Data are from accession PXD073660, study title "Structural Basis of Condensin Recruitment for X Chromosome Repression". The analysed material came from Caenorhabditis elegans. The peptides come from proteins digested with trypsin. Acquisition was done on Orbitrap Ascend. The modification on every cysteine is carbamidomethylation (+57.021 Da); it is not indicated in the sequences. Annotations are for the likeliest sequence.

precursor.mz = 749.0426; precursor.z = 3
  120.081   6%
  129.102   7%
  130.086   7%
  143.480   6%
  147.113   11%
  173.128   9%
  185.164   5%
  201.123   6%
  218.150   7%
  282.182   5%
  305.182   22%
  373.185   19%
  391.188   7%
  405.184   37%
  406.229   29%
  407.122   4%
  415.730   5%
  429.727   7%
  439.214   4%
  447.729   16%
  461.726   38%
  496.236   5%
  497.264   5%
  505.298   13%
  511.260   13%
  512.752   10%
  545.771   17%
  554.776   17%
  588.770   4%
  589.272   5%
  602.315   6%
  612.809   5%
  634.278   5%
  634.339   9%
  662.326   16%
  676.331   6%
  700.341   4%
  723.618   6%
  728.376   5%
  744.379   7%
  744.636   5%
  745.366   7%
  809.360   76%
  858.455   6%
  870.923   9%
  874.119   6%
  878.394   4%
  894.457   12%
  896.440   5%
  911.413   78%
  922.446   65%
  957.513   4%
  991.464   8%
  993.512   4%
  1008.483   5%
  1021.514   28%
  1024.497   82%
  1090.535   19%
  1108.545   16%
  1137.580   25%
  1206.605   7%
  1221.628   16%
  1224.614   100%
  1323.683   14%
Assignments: 129.102 (a2), 130.086 (y1-NH3), 147.113 (y1), 201.123 (y2-NH3), 218.150 (y2), 305.182 (y3), 405.184 (b7²⁺), 406.229 (y4), 407.122 (int M[+31.9898]NE), 461.726 (b8²⁺), 505.298 (y5), 511.260 (b9²⁺), 512.752 (y9²⁺), 545.771 (b10-H2O²⁺), 554.776 (b10²⁺), 602.315 (b11-H2O²⁺), 612.809 (y11²⁺), 634.339 (y6), 662.326 (b6), 745.366 (b7-CH4SO), 809.360 (b7), 870.923 (b15²⁺), 911.413 (y8), 922.446 (b8), 957.513 (b9-CH4SO), 993.512 (a9), 1021.514 (b9), 1024.497 (y9), 1090.535 (b10-H2O), 1108.545 (b10), 1137.580 (y10), 1206.605 (y11-H2O), 1221.628 (b11), 1224.614 (y11), 1323.683 (y12)
Leading candidate: GVRDYAM[+15.9949]IVSLLM[+31.9898]NEVTSAK [0.90]
Modifications: oxidation on M7 and dioxidation on M13
Matched intensity: 81%
Backbone bonds with an ion: 13 of 19
Source protein: Chromosome condensation protein dpy-27 (dpy-27, P48996)
Observed mass: 2244.106 Da
Residues whose order the peaks leave open: G1-A6, M13-N14